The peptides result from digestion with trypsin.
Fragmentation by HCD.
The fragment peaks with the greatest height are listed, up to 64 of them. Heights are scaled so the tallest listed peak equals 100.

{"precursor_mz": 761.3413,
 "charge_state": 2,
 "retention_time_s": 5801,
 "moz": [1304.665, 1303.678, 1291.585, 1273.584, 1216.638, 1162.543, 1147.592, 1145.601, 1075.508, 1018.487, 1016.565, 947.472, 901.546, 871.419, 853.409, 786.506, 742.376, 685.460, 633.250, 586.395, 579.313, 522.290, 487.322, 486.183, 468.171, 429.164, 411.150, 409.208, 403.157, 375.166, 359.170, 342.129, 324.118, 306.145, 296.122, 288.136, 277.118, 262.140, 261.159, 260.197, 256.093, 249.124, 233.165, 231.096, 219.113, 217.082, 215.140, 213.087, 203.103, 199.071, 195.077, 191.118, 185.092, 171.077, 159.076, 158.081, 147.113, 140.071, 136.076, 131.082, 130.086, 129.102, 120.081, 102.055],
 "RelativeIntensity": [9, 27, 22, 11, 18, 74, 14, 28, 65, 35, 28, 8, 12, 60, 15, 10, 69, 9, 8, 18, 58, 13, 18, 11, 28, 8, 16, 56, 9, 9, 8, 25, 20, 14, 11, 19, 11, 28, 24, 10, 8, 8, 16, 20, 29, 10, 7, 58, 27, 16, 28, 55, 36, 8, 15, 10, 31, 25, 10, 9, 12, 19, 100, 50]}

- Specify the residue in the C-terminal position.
  Lysine (K).

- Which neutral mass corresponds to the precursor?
  1520.668 Da, obtained as 2 × (m/z − 1.00728).

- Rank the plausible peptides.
  ETESGFEYGLFDK - almost certain, 99%

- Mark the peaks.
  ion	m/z
y1	147.113
y2	262.140
y3	409.208
y4	522.290
y5	579.313
y6	742.376
y7	871.419
y8	1018.487
y9	1075.508
y10	1162.543
y11	1291.585
b2	231.096
y1-H2O	129.102
y1-NH3	130.086
y7-H2O	853.409
y11-H2O	1273.584
b2-H2O	213.087
b3-H2O	342.129
b4-H2O	429.164
b5-H2O	486.183
b6-H2O	633.250
a1	102.055
a2	203.103
ES-H2O internal	199.071
ES internal	217.082
LF-CO internal	233.165
FE-CO internal	249.124
LF internal	261.159
FE internal	277.118
immonium F	120.081
immonium Y	136.076
Another precursor seems to contribute: AFSAEDDTVVNIIK, charge 2, m/z 761.39; its peaks: b2 219.113, y2 260.197, b3 306.145, y4 487.322, y5 586.395, y6 685.460, y7 786.506, y9 1016.565, y10 1145.601, y11 1216.638, y12 1303.678